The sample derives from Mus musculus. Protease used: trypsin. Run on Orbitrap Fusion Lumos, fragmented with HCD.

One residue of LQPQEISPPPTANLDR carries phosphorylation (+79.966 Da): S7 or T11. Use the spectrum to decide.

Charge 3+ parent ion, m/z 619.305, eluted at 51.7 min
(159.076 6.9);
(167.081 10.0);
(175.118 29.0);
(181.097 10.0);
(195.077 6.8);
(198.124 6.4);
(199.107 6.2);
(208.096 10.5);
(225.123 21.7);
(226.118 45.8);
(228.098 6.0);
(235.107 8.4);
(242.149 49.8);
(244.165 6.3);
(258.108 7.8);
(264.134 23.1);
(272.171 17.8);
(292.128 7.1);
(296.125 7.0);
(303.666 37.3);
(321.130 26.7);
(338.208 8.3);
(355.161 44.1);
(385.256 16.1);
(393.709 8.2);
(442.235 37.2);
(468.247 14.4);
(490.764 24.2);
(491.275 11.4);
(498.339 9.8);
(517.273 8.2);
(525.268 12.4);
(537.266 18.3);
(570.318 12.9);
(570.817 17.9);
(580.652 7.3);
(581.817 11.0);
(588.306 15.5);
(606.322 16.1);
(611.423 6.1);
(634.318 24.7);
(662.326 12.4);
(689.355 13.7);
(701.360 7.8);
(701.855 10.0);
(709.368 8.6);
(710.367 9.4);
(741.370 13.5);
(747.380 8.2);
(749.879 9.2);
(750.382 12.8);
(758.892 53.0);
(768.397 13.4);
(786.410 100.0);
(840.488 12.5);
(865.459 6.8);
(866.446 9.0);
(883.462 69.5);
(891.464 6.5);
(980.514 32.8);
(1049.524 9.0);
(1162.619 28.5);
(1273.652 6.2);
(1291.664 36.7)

The answer is S7, corresponding to LQPQEIS(ph)PPPTANLDR. On the basis of y8++ at 442.235, y7 at 786.410 and y8 at 883.462, the site that fits is S7, not T11.

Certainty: 99%
Interpreted peaks:
175.118	y1 +R
517.273	y4 +NLD
588.306	y5 +A
689.355	y6 +T
786.410	y7 +P
393.709	y7++
883.462	y8 +P
442.235	y8++
980.514	y9 +P
490.764	y9++
242.149	b2 +LQ
768.397	y7-H2O
865.459	y8-H2O
866.446	y8-NH3
1049.524	y10-H3PO4
525.268	y10-H3PO4++
1162.619	y11-H3PO4
581.817	y11-H3PO4++
1291.664	y12-H3PO4
710.367	y13-H3PO4++
758.892	y14-H3PO4++
225.123	b2-NH3
181.097	int(PT-H2O)
198.124	int(QP-CO)
199.107	int(PT)
226.118	int(QP)
258.108	int(QE)
355.161	int(PQE)
468.247	int(PQEI)